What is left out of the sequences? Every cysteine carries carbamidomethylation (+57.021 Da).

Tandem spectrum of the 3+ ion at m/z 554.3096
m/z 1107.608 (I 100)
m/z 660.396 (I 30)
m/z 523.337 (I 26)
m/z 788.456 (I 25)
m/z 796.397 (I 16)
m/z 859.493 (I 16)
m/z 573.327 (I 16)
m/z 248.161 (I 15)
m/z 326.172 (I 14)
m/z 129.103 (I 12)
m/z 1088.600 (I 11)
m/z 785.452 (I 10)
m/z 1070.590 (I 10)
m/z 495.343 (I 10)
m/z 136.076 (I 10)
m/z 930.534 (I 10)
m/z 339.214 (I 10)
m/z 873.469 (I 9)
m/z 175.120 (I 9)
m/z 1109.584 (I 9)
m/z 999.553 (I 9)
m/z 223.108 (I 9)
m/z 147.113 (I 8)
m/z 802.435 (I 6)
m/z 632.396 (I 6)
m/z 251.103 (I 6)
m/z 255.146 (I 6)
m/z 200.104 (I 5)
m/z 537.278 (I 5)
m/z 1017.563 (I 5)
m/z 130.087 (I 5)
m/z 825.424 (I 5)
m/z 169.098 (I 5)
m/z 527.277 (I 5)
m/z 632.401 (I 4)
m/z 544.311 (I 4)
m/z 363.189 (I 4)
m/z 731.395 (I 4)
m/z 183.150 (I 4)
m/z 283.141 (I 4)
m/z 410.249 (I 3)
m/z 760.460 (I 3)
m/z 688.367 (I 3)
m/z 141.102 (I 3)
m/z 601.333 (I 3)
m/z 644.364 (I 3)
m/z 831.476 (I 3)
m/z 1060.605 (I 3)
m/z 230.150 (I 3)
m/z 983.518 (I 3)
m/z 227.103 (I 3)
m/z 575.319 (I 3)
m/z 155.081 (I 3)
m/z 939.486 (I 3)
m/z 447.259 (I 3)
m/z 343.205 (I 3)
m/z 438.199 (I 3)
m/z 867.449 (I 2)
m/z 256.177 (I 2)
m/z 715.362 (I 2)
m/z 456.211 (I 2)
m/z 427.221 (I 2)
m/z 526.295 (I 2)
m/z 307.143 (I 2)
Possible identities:
#1 RVPGLHQAASAPLDTK | very strong, 99%
Mods: none | Chemical formula: C72H121N23O22 | Share of listed intensity explained: 53% | Bonds covered: 12 of 15 | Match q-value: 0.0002 | From protein: Dihydrolipoyl dehydrogenase (lpd2, A0ABY3Z5H4) | Residues: 73-88 | Precursor neutral mass: 1659.907 Da | Residues the ladder does not order: R1-V2, P3-G4, P12-L13
Identified fragments:
m/z 1107.608 (I 100) ?
m/z 660.396 (I 30) b6
m/z 523.337 (I 26) b5
m/z 788.456 (I 25) b7
m/z 796.397 (I 16) ?
m/z 859.493 (I 16) b8
m/z 573.327 (I 16) y5
m/z 248.161 (I 15) y2
m/z 326.172 (I 14) int. PLD
m/z 129.103 (I 12) y1-H2O
m/z 1088.600 (I 11) b11
m/z 785.452 (I 10) ?
m/z 1070.590 (I 10) b11-H2O
m/z 495.343 (I 10) a5
m/z 136.076 (I 10) ?
m/z 930.534 (I 10) b9
m/z 339.214 (I 10) ?
m/z 873.469 (I 9) y9
m/z 175.120 (I 9) ?
m/z 1109.584 (I 9) ?
m/z 999.553 (I 9) b10-H2O
m/z 223.108 (I 9) ?
m/z 147.113 (I 8) y1
m/z 802.435 (I 6) y8
m/z 632.396 (I 6) ?
m/z 251.103 (I 6) ?
m/z 255.146 (I 6) ?
m/z 200.104 (I 5) int. QA
m/z 537.278 (I 5) ?
m/z 1017.563 (I 5) b10
m/z 130.087 (I 5) y1-NH3
m/z 825.424 (I 5) ?
m/z 169.098 (I 5) int. AP
m/z 527.277 (I 5) ?
m/z 632.401 (I 4) a6
m/z 544.311 (I 4) ?
m/z 363.189 (I 4) y3
m/z 731.395 (I 4) y7
m/z 183.150 (I 4) ?
m/z 283.141 (I 4) ?
m/z 410.249 (I 3) b4
m/z 760.460 (I 3) a7
m/z 688.367 (I 3) ?
m/z 141.102 (I 3) int. AP-CO
m/z 601.333 (I 3) ?
m/z 644.364 (I 3) y6
m/z 831.476 (I 3) ?
m/z 1060.605 (I 3) a11
m/z 230.150 (I 3) y2-H2O
m/z 983.518 (I 3) y10-H2O
m/z 227.103 (I 3) ?
m/z 575.319 (I 3) ?
m/z 155.081 (I 3) int. PG
m/z 939.486 (I 3) ?
m/z 447.259 (I 3) ?
m/z 343.205 (I 3) ?
m/z 438.199 (I 3) ?
m/z 867.449 (I 2) ?
m/z 256.177 (I 2) b2
m/z 715.362 (I 2) ?
m/z 456.211 (I 2) ?
m/z 427.221 (I 2) int. PLDT
m/z 526.295 (I 2) ?
m/z 307.143 (I 2) ?

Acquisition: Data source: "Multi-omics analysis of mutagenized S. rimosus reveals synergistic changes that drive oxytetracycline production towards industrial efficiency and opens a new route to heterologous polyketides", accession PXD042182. The origin of the sample is Streptomyces rimosus subsp. rimosus. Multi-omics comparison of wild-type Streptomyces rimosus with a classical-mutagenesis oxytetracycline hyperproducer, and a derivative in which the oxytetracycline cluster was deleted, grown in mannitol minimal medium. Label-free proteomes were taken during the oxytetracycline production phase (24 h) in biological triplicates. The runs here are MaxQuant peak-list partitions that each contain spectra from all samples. Sample conditions: material: cells. Digestion protease: trypsin. MS instrument: Q Exactive HF. Processing: isotope clusters collapsed and converted to charge 1; other peaks left as measured.